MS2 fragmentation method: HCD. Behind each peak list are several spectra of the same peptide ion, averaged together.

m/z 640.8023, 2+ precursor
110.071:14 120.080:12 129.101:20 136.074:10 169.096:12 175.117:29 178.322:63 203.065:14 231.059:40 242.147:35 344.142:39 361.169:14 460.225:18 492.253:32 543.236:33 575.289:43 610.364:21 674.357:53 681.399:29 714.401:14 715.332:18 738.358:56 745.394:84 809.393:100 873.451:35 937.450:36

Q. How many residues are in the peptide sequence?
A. The peptide is 11 residues long.

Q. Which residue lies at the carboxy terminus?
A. The residue is arginine (R).

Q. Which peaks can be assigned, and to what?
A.
y1 175.117
a2 203.065
b2 231.059
internal LQ 242.147
b3 344.142
y6-NH3++ 361.169
y4 492.253
b5 543.236
y5-CH4SO 575.289
y6-CH4SO 674.357
y6 738.358
y7-CH4SO 745.394
y7 809.393
y8-CH4SO 873.451
y8 937.450

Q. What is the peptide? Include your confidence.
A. DDLQAVM(ox)AM(ox)VR (0.99)

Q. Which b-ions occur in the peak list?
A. b2, b3 and b5.